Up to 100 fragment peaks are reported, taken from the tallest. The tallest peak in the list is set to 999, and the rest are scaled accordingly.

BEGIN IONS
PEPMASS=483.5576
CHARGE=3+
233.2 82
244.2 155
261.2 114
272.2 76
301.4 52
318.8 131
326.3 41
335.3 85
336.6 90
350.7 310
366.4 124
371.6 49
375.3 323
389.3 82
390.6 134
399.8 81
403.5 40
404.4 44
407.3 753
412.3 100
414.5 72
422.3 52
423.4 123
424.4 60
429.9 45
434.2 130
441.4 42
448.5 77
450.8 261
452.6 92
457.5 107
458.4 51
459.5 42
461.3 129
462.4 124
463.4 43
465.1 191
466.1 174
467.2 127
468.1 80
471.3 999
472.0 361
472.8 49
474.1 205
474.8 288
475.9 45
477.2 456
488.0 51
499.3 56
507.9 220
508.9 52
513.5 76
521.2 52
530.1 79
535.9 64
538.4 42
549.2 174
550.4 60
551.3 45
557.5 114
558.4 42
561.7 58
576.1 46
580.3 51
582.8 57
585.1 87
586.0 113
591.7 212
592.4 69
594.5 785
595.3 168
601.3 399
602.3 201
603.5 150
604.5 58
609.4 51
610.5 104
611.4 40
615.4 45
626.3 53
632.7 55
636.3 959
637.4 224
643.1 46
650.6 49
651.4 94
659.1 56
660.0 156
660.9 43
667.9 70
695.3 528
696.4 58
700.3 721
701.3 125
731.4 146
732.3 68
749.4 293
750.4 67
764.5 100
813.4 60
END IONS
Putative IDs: {"HEGYNVLSDVC[+57.0215]R": 0.99}
Backbone bonds with an ion: 7 of 11; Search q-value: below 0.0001; Precursor neutral mass: 1447.651 Da; Stretches of unproven order: H1-E2, G3-Y4, V10-R12
Fragment ions:
y3: 434.2
y4: 549.2
y5: 636.3
y5++: 318.8
y6: 749.4
y6++: 375.3
y10++: 591.7
b4++: 244.2
b5: 601.3
b6: 700.3
b6++: 350.7
b7: 813.4
b7++: 407.3
b8++: 450.8
y4 13C: 550.4
b5 13C: 602.3
y5 13C: 637.4
b6 13C: 701.3
y6 13C: 750.4

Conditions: Organism of origin: Magallana gigas. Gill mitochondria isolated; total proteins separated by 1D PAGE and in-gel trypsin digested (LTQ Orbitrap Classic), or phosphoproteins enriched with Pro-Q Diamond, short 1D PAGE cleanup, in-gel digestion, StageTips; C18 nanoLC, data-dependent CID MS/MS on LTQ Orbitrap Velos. The sample: material: gill mitochondria; extract: phosphoprotein-enriched mitochondrial proteins. The protease used was trypsin. Expect fragment mass errors of up to 0.5 m/z.